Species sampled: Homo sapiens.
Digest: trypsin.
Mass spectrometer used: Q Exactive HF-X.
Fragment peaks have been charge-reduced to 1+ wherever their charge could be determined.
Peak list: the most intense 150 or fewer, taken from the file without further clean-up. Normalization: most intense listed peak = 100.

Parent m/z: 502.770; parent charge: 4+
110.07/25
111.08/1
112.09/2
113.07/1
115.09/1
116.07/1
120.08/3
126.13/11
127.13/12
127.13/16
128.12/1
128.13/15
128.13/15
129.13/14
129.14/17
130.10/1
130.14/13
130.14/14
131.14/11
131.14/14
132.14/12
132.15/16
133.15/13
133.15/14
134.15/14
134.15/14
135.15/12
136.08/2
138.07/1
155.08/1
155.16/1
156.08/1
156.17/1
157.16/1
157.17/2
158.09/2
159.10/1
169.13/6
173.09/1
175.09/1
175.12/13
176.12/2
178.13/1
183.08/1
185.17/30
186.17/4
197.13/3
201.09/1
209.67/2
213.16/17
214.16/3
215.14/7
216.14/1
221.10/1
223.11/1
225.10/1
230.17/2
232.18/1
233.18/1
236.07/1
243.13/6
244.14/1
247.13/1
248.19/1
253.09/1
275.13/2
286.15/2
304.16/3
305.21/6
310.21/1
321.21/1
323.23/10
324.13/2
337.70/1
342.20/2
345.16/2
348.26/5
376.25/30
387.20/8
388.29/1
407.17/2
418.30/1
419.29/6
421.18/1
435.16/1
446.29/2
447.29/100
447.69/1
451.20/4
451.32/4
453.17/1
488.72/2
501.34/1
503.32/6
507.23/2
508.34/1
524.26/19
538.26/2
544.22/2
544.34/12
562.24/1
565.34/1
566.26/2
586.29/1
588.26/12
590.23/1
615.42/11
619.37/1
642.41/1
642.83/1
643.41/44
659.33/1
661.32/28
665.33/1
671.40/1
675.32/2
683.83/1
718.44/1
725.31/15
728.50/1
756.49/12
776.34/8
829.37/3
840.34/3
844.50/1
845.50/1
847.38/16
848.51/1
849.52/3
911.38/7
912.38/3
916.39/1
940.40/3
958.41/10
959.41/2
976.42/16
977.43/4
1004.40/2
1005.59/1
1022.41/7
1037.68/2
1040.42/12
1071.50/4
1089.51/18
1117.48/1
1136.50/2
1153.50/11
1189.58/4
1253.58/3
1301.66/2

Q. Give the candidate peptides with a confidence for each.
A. [TMTpro]-AAPVLVIEADHHM[Oxidation]ER
Estimated probability: 99%

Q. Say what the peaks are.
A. imm. H 110.07; imm. H 13C 111.08; imm. R-NH3 112.09; reporter ion 126.13; reporter ion 127.13; reporter ion 127.13; reporter ion 128.12; reporter ion 128.13; reporter ion 128.13; reporter ion 129.13; reporter ion 129.14; reporter ion 130.14; reporter ion 130.14; reporter ion 131.14; reporter ion 131.14; reporter ion 132.14; reporter ion 132.15; reporter ion 133.15; reporter ion 133.15; reporter ion 134.15; reporter ion 134.15; reporter ion 135.15; y1-NH3 158.09; int(PV-CO) 169.13; int(EA-CO) 173.09; y1 175.12; y1 13C 176.12; int(EA-H2O) 183.08; int(VL-CO) 185.17; int(VL-CO) 13C 186.17; int(PV) 197.13; int(EA) 201.09; int(VL) 213.16; int(VL) 13C 214.16; int(IE-CO) 215.14; int(IE-CO) 13C 216.14; int(DH-CO) 225.10; int(IE) 243.13; int(IE) 13C 244.14; int(HH-CO) 247.13; int(DH) 253.09; int(HH) 275.13; y2-H2O 286.15; y2 304.16; whole tag 305.21; int(PVL) 310.21; int(ADH) 324.13; int(VIE) 342.20; a1 348.26; b1 376.25; y3-CH4SO 387.20; a2 419.29; b2 447.29; y3 451.20; int(EADH) 453.17; y4-CH4SO 524.26; b3 544.34; y4 588.26; a4 615.42; b4 643.41; y5-CH4SO 661.32; y5 725.31; a5 728.50; b5 756.49; y6-CH4SO 776.34; y6 840.34; y7-CH4SO 847.38; y7 911.38; y7 13C 912.38; y8-CH4SO 976.42; y8-CH4SO 13C 977.43; y8-H2O 1022.41; y8 1040.42; y9-CH4SO 1089.51; y9 1153.50; y11-CH4SO 1301.66